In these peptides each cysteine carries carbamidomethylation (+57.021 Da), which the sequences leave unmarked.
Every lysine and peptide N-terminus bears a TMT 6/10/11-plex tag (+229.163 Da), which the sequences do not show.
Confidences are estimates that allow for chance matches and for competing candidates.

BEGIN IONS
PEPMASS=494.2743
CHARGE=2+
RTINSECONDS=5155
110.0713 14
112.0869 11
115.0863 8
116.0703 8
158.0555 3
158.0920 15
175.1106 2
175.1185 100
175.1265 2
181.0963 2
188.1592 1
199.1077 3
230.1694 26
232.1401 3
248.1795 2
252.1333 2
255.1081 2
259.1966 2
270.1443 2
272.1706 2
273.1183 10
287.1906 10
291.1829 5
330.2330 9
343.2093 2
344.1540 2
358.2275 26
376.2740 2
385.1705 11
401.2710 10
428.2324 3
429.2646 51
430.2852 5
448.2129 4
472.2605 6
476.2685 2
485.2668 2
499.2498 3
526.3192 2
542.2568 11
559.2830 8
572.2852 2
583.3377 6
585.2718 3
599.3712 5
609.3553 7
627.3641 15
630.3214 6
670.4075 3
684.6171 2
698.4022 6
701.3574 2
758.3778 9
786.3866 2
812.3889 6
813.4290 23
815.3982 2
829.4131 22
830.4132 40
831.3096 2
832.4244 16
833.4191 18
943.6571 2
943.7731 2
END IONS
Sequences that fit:
* GAAPTADR, 99%
Modifications: only the fixed ones
Elemental formula: C38[13C]4H71N12[15N]O14
Precursor mass error: -0.8 ppm
Bonds covered: 7 of 7
Protein: Uncharacterized protein (CHLRE_14g631850v5, A0A2K3CYR9)
Neutral mass: 986.534 Da
Peaks accounted for:
175.12 → y1 +R
559.28 → y5
630.32 → y6 +A
701.36 → y7 +A
287.19 → b1 +G
358.23 → b2 +A
429.26 → b3 +A
526.32 → b4 +P
627.36 → b5 +T
698.40 → b6 +A
813.43 → b7 +D
158.09 → y1-NH3
273.12 → y2-NH3
344.15 → y3-NH3
542.26 → y5-NH3
609.36 → b5-H2O
259.20 → a1
330.23 → a2
401.27 → a3
599.37 → a5
670.41 → a6
485.27 → parent-H2O++
181.10 → internal PT-H2O
199.11 → internal PT
252.13 → internal APT-H2O
270.14 → internal APT
385.17 → internal PTAD
112.09 → immonium R-NH3
230.17 → whole tag

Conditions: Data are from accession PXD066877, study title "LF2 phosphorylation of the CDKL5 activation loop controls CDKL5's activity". organism=Chlamydomonas reinhardtii. Conditions of this sample: method: TMT 6-plex, Q Exactive Plus. Digested with trypsin. Fragmentation type: HCD.